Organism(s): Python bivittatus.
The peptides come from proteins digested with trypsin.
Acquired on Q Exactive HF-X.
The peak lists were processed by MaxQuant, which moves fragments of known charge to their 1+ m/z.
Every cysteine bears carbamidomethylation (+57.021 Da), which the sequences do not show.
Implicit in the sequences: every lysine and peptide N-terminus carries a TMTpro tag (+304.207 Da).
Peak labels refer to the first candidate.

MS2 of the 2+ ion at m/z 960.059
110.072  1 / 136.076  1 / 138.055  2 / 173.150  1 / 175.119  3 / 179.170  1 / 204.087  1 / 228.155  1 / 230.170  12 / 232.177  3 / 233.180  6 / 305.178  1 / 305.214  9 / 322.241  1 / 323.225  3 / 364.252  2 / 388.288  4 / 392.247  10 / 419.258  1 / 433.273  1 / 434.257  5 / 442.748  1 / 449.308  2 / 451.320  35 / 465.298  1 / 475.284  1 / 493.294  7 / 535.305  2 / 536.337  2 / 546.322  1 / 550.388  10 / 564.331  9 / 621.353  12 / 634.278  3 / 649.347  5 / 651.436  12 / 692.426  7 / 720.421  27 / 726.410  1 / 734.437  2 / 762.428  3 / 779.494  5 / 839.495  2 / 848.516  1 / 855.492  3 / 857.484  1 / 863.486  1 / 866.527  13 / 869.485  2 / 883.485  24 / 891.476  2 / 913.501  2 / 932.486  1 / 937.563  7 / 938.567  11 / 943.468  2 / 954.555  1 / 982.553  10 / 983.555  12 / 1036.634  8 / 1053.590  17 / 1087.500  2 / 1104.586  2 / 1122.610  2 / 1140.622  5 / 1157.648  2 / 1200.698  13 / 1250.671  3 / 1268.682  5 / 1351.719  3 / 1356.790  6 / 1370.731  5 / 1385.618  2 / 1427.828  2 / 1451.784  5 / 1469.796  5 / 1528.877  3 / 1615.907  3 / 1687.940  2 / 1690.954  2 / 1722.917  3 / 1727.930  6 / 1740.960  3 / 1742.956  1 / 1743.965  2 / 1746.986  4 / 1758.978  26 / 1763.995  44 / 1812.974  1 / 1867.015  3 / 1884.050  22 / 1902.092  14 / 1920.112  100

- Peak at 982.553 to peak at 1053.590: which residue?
  The residue mass of alanine (A) is 71.037, which matches the gap of 71.037.

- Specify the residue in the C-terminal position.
  Residue: lysine (K).

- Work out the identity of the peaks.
  451.320: y1 +K | 550.388: y2 +V | 651.436: y3 +T | 779.494: y4 +Q | 866.527: y5 +S | 937.563: y6 +A | 1036.634: y7 +V | 392.247: b1 +S | 493.294: b2 +T | 564.331: b3 +A | 621.353: b4 +G | 720.421: b5 +V | 883.485: b6 +Y | 982.553: b7 +V | 1053.590: b8 +A | 1140.622: b9 +S | 1268.682: b10 +Q | 848.516: y5-H2O | 475.284: b2-H2O | 546.322: b3-H2O | 1122.610: b9-H2O | 1250.671: b10-H2O | 1351.719: b11-H2O | 364.252: a1 | 465.298: a2 | 536.337: a3 | 692.426: a5 | 855.492: a6 | 954.555: a7 | 136.076: imm Y | 305.214: tag ion | 983.555: b7 iso1

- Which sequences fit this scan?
  STAGVYVASQTVK [99%]

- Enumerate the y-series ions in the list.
  y1, y2, y3, y4, y5, y6 and y7.